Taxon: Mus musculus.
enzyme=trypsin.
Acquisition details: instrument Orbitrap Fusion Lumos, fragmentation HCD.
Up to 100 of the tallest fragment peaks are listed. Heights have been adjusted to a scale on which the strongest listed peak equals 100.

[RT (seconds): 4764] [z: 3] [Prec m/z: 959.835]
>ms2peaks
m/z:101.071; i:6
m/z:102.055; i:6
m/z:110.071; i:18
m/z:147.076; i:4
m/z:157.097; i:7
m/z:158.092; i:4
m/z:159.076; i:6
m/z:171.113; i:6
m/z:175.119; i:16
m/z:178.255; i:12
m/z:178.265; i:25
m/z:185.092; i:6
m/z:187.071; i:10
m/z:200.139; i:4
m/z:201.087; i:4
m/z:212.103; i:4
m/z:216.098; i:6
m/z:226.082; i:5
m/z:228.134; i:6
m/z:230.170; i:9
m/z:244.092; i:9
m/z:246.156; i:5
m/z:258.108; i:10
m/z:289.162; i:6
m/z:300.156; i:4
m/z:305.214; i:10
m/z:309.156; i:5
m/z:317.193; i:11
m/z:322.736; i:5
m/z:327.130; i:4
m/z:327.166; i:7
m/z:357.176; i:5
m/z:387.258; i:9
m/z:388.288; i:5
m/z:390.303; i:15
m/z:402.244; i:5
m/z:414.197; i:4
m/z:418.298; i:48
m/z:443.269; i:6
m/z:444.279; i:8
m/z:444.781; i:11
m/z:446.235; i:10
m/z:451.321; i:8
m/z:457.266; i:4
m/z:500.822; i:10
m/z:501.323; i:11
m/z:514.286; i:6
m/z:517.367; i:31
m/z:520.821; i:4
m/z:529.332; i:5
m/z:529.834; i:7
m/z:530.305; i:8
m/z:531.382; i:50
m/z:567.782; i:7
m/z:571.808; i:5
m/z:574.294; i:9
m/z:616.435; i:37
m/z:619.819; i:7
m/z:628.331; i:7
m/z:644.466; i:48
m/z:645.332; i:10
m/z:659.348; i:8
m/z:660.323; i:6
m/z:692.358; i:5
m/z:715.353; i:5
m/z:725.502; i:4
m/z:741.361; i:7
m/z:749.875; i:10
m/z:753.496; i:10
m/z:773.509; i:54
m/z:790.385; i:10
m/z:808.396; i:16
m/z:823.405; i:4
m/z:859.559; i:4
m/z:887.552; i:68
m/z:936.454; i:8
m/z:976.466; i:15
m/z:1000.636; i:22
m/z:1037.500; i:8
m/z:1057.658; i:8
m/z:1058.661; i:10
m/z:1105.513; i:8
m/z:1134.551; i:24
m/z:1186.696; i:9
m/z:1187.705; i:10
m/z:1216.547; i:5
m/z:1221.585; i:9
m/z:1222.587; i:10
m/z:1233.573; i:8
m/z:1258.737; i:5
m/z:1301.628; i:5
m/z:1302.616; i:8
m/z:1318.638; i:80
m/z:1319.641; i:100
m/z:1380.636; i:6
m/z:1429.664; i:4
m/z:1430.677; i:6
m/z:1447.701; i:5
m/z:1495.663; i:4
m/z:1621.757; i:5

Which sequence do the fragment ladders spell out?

Neutral precursor mass: 2876.483 Da, from m/z 959.835 at charge 3+.

Start at 19.018 (water plus a proton) and follow the y series from the C-terminus:
y1 175.119: +156.101 = R
y2 246.156: +71.037 = A
y3 317.193: +71.037 = A
y4 446.235: +129.042 = E
y5 574.294: +128.059 = Q
y6 645.332: +71.038 = A
y7 808.396: +163.064 = Y
y8 936.454: +128.058 = Q
y9 1037.500: +101.046 = T
y10 1134.551: +97.051 = P
y11 1221.585: +87.034 = S
y12 1318.638: +97.053 = P
Remainder from the last y ion to MH+: 1558.85 = a gap of unknown composition

The b ladder begins at 1.007 (a proton) and is read from the N-terminus:
b1 418.298: +417.291 = L/I with the terminal +304.21
b2 531.382: +113.084 = L/I
b3 644.466: +113.084 = L/I
b4 773.509: +129.043 = E
b5 887.552: +114.043 = N
b6 1000.636: +113.084 = L/I
b7 1057.658: +57.022 = G
b8 1186.696: +129.038 = E

Joining the ladders at b 1186.696 and y 1318.638: 373.16 = a gap of unknown composition

Together the steps give [+304.2071]-LLLENLGE<373.16>PSPTQYAQEAAR, with each open stretch written as its mass. Leu and Ile weigh the same, so both are written L.

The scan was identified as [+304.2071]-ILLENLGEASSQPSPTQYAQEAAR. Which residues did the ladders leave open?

373.16: ASSQ, 373.160 by calculation
Peptide mass: 2876.484 Da (calculated).

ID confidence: high, 99%
Labelled peaks:
m/z 175.119: y1
m/z 246.156: y2
m/z 317.193: y3
m/z 446.235: y4
m/z 574.294: y5
m/z 645.332: y6
m/z 808.396: y7
m/z 936.454: y8
m/z 1037.500: y9
m/z 1134.551: y10
m/z 567.782: y10²⁺
m/z 1221.585: y11
m/z 1318.638: y12
m/z 418.298: b1
m/z 531.382: b2
m/z 644.466: b3
m/z 773.509: b4
m/z 887.552: b5
m/z 1000.636: b6
m/z 1057.658: b7
m/z 1186.696: b8
m/z 158.092: y1-NH3
m/z 790.385: y7-H2O
m/z 1429.664: y13-NH3
m/z 390.303: a1
m/z 859.559: a5
m/z 157.097: PS-CO internal
m/z 159.076: AS internal
m/z 171.113: LG internal
m/z 185.092: PS internal
m/z 187.071: GE internal
m/z 200.139: NL-CO internal
m/z 201.087: EA internal
m/z 216.098: SQ internal
m/z 226.082: EN-H2O internal
m/z 228.134: NL internal
m/z 244.092: EN internal
m/z 258.108: QE internal
m/z 300.156: LGE internal
m/z 309.156: PTQ-H2O internal
m/z 327.166: PTQ internal
m/z 357.176: LEN internal
m/z 414.197: ENLG internal
m/z 101.071: Imm-Q
m/z 102.055: Imm-E
m/z 305.214: whole tag
m/z 1187.705: b8 M+1
m/z 1222.587: y11 M+1
m/z 1319.641: y12 M+1
m/z 1430.677: y13-NH3 M+1